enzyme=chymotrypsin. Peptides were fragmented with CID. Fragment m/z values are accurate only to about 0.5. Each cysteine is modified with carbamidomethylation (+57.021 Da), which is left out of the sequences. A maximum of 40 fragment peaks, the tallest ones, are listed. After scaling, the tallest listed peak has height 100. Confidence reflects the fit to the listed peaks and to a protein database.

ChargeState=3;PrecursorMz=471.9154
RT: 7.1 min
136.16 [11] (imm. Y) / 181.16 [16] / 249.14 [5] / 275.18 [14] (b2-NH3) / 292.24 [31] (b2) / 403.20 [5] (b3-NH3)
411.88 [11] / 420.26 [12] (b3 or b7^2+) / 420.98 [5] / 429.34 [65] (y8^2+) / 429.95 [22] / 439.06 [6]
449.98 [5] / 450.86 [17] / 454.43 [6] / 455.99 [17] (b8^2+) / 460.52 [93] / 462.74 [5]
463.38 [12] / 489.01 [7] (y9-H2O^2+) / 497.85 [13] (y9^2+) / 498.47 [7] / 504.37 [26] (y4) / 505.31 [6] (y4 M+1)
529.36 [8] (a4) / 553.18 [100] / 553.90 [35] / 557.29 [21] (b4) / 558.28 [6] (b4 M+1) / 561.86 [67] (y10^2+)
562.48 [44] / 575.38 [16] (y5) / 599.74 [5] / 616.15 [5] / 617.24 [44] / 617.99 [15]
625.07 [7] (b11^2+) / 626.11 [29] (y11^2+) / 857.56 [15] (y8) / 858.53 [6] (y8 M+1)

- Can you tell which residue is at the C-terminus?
  Methionine (M).

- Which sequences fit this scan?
  YQQHPGKAPKLM[+15.9949] (99%)

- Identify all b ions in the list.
  b2, b4, b8 and b11.

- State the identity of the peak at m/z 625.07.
  m/z 625.07 is labelled b11^2+, which refers to the first 11 residues (YQQHPGKAPKL), charge 2+.

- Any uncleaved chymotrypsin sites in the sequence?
  2, located after Y1 and L11.